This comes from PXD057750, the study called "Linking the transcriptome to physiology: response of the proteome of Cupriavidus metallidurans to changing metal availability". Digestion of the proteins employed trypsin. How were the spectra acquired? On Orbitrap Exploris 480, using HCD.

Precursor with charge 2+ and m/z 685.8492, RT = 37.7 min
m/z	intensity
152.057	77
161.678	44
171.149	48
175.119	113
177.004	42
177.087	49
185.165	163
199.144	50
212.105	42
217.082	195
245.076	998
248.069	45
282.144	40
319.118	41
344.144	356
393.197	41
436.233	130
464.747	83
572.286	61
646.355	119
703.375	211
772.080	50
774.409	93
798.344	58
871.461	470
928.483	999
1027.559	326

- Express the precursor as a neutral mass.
  1369.684 Da, obtained as 2 × (m/z − 1.00728).

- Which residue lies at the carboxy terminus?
  Arginine, R.

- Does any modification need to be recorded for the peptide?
  No reportable modification.

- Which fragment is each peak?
  175.119 y1+ +R, 646.355 y6+, 703.375 y7+ +G, 774.409 y8+ +A, 871.461 y9+ +P, 436.233 y9++, 928.483 y10+ +G, 464.747 y10++, 1027.559 y11+ +V, 245.076 b2+ +DE, 344.144 b3+ +V, 217.082 a2+, 171.149 internal-VV-CO, 199.144 internal-VV

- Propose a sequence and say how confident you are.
  DEVVGPAGPTTATR (99%)

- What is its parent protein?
  Fumarate hydratase class I (fumA, Q1LL24), residues 398 to 411.

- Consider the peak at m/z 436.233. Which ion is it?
  The peak at m/z 436.233 belongs to y9++, i.e. the last 9 residues (PAGPTTATR), charge 2+.

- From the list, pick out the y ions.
  y1, y6, y7, y8, y9, y10 and y11.